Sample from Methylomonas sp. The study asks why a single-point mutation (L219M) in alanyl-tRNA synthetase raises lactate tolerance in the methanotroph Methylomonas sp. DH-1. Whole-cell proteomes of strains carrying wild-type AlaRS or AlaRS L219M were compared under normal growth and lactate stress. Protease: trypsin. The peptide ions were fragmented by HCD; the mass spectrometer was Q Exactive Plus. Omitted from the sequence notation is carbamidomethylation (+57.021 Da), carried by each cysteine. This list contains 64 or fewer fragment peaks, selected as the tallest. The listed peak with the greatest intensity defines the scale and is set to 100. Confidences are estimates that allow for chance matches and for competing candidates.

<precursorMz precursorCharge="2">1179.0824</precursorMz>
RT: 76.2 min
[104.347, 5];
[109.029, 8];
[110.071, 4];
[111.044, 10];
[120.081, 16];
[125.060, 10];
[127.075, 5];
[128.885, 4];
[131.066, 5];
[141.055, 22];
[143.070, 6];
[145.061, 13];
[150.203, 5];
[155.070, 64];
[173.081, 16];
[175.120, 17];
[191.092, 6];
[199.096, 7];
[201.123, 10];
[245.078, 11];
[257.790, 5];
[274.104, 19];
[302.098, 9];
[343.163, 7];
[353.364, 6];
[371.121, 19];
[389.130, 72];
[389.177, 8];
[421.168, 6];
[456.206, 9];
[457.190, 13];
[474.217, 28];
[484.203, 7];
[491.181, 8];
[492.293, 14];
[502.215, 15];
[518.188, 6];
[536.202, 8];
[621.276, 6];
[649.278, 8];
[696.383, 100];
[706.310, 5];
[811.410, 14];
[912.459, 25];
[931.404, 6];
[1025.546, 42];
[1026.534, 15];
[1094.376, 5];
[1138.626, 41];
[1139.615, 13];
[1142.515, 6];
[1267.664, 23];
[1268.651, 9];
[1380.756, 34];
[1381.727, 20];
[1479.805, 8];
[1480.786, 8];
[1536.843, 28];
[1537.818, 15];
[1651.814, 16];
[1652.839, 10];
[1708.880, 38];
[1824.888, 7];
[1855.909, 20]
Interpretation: SGEDIFGDGVLEILTDGFGFLR - very high, 99%
PTMs: none
Formula: C107H161N25O35
Error: -3.6 ppm
Matched intensity: 58%
Bonds covered: 16 of 21
From protein: Transcription termination factor Rho (rho, A0A177NYE6)
Residues: 45-66
Neutral mass: 2356.150 Da
Residues the ladder does not order: S1-G2, G9-V10, G17-F18, G19-L21
Ions assigned:
175.120,y1
492.293,y4
696.383,y6
811.410,y7
912.459,y8
1025.546,y9
1138.626,y10
1267.664,y11
1380.756,y12
1536.843,y14
1708.880,y16
145.061,b2
274.104,b3
389.130,b4
502.215,b5
649.278,b6
706.310,b7
371.121,b4-18
484.203,b5-18
474.217,a5
245.078,internal ED
302.098,internal GED
120.081,imm F